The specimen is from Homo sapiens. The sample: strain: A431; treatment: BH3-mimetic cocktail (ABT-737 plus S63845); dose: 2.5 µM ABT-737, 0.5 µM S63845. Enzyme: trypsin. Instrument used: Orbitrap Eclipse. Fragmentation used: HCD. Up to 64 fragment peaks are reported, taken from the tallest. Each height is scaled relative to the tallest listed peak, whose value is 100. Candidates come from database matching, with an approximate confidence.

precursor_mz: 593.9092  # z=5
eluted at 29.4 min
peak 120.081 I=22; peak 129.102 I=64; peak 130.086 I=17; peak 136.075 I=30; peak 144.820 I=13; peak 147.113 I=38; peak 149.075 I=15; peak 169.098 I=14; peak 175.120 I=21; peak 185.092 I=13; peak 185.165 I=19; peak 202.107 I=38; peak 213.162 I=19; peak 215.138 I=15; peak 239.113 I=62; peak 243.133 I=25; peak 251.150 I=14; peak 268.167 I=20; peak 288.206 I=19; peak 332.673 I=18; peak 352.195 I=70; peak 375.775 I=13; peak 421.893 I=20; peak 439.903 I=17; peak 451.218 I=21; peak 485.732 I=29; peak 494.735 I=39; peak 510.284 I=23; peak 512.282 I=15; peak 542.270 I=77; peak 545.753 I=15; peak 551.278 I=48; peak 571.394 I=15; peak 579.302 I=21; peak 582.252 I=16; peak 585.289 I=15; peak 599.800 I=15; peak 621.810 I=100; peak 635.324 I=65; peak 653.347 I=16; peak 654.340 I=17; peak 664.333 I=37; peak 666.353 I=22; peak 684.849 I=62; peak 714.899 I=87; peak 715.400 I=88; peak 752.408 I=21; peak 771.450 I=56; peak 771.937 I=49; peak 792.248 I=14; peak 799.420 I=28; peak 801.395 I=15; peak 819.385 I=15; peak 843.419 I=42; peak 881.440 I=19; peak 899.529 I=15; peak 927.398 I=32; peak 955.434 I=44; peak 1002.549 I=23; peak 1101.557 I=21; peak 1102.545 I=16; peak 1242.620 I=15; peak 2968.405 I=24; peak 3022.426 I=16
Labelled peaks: 129.10 y(1)-H2O, 130.09 y(1)-NH3, 136.08 imm. Y, 147.11 y(1), 268.17 int PAV, 332.67 y(6)^2, 451.22 b(8)^2, 485.73 b(9)-H2O^2, 494.74 b(9)^2, 542.27 b(10)-H2O^2, 551.28 b(10)^2, 599.80 b(11)^2, 621.81 y(11)^2, 635.32 b(12)^2, 664.33 y(6), 684.85 b(13)^2, 799.42 y(14)^2, 801.40 y(7), 1101.56 b(10), 1242.62 y(11)
Shortlist:
#1 HALDAHQQSIPAVLEIPSKEHPYDAAK (90%)
Modified residues: none; Chemical formula: C132H205N37O41; Calculated monoisotopic mass: 2964.5094 Da; Protein: V-type proton ATPase subunit F (ATP6V1F, Q16864); Position in protein: 76-102; Taxon: Homo sapiens; Neutral mass: 2964.510 Da